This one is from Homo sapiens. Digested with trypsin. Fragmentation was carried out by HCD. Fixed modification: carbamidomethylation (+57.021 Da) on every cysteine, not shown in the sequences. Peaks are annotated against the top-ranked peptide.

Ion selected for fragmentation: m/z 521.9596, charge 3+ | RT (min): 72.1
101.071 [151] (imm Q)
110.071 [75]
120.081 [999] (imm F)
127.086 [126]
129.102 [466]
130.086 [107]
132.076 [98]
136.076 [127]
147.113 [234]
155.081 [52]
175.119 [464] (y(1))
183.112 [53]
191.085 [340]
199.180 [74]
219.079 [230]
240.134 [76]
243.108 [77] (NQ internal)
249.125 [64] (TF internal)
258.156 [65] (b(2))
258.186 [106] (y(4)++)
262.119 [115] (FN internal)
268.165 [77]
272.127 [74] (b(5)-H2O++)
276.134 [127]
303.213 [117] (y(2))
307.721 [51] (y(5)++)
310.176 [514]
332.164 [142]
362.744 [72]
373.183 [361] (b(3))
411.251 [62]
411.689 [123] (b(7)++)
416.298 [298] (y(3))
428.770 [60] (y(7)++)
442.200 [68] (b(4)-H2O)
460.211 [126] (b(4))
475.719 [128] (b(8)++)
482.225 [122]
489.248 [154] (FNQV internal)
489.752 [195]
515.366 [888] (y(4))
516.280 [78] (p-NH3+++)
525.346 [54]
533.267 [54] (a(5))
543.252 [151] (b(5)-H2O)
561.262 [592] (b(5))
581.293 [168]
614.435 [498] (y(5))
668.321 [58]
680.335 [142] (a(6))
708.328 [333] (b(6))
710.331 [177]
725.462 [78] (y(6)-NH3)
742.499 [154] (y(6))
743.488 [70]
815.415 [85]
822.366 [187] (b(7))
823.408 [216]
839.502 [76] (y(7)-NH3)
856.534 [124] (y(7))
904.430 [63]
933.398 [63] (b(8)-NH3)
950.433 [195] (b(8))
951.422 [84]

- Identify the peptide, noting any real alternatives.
  RTN[Deamidated]STFNQVVLKR 0.99

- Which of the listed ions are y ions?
  y1, y2, y3, y4, y5, y6 and y7.

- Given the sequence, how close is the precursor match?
  The calculated m/z is 521.9582, so the error is +2.6 ppm.

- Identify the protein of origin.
  Large ribosomal subunit protein eL18 (RPL18, Q07020), residues 38 to 50.

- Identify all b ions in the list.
  b2, b3, b4, b5, b6, b7 and b8.